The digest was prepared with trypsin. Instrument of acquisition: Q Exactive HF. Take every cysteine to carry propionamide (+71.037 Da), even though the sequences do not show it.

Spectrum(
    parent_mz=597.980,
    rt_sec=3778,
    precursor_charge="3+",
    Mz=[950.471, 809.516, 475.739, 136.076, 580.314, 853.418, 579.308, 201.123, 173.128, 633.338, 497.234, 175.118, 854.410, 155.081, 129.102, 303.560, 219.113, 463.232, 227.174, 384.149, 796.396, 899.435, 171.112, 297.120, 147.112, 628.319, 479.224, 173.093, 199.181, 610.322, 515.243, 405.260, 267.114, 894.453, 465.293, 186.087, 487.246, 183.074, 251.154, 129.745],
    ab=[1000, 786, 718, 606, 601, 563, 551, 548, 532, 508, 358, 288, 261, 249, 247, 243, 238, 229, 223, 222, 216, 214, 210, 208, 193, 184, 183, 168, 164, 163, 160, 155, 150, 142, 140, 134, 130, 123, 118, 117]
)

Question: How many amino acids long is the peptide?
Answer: Length: 17 residues.

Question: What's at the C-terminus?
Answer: Lysine (K).

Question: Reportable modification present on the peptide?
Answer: No, nothing to report.

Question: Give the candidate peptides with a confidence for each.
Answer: EANSIIITPGYGLCAAK 99%

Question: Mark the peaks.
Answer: y1-H2O at 129.102, imm Y at 136.076, y1 at 147.112, int(PG) at 155.081, int(GL) at 171.112, a2 at 173.093, b2-H2O at 183.074, int(AN) at 186.087, int(II-CO) at 199.181, y2-NH3 at 201.123, int(II) at 227.174, b3-H2O at 297.120, b4-H2O at 384.149, y4 at 463.232, y9^2 at 475.739, a5 at 487.246, b5-H2O at 497.234, b5 at 515.243, y6 at 633.338, y7 at 796.396, y8 at 853.418, y9 at 950.471